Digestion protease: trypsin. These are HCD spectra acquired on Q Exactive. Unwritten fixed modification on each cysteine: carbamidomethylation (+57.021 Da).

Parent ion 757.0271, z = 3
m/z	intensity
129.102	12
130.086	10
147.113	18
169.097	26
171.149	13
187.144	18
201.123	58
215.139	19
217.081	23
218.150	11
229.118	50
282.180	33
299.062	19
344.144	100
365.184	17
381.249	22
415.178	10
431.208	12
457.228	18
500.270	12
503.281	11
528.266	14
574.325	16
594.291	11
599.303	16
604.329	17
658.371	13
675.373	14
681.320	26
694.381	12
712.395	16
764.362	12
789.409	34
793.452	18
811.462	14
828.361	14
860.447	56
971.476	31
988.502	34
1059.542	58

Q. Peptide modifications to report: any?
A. Yes, list oxidation on M15 and oxidation on M19.

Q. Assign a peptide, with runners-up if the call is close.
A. LTDTPAIVVTDADEM[+15.9949]STQM[+15.9949]AK
Reliability: 99%

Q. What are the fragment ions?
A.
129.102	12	y1-H2O+
130.086	10	y1-NH3+
147.113	18	y1+
169.097	26	?
171.149	13	?
187.144	18	a2+
201.123	58	y2-NH3+
215.139	19	b2+
217.081	23	?
218.150	11	y2+
229.118	50	?
282.180	33	internal PAI
299.062	19	?
344.144	100	?
365.184	17	y3+
381.249	22	internal PAIV
415.178	10	?
431.208	12	?
457.228	18	?
500.270	12	a5+
503.281	11	?
528.266	14	b5+
574.325	16	?
594.291	11	y5+
599.303	16	b6+
604.329	17	?
658.371	13	?
675.373	14	?
681.320	26	y6+
694.381	12	b7-H2O+
712.395	16	b7+
764.362	12	y7-CH4SO+
789.409	34	?
793.452	18	b8-H2O+
811.462	14	b8+
828.361	14	y7+
860.447	56	?
971.476	31	?
988.502	34	?
1059.542	58	?

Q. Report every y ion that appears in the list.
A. y1, y2, y3, y5, y6 and y7.

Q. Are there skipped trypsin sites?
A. No, none.